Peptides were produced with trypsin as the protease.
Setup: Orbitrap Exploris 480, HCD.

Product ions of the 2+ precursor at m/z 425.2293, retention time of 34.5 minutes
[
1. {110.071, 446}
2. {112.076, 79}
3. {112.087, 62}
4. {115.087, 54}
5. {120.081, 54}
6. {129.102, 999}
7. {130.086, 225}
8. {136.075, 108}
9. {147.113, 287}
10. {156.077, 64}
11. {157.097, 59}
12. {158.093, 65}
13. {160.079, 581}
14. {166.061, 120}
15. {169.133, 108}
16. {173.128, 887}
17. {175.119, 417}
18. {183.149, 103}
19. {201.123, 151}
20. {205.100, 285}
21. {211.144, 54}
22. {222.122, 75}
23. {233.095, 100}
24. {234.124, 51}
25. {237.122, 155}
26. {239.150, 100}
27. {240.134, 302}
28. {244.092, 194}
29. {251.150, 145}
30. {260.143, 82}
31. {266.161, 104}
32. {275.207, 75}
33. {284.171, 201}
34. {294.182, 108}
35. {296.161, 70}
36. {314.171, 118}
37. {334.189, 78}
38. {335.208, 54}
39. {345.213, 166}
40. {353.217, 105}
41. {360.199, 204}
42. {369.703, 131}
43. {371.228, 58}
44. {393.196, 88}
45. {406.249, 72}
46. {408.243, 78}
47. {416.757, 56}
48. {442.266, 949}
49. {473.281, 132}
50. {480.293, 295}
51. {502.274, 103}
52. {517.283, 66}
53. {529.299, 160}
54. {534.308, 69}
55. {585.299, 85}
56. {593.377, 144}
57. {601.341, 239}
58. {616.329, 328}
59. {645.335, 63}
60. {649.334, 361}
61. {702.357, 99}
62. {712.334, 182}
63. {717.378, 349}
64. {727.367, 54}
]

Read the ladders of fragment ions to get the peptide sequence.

Precursor: m/z 425.2293; charge: 2+; neutral mass: 848.444 Da.

y ions read from the C-terminal end; the starting point is water plus a proton (19.018):
y1 147.113: +128.095 = K
y2 275.207: +128.094 = K
y3 406.249: +131.042 = M
y4 534.308: +128.059 = Q
y5 649.334: +115.026 = D
Step from the last y ion to MH+: 200.12 = a gap that may be L/I + S, or T + V (this step gives no order)

From these steps alone: (200.12 Da)DQMKK.

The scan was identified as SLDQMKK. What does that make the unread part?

200.12 Da is SL, whose residues add up to 200.116.
The peptide's calculated mass is 848.443 Da.

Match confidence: near certain, 99%
Marked peaks: {"y1-H2O": 129.102, "y1-NH3": 130.086, "y1": 147.113, "a2": 173.128, "b2": 201.123, "y2": 275.207, "y3": 406.249, "y4-NH3": 517.283, "y4": 534.308, "y5": 649.334}
Likely also present: MTSSPPTK [z=2] - b2 233.095, y3 345.213, y4 442.266, y5 529.299, y6 616.329, y7 717.378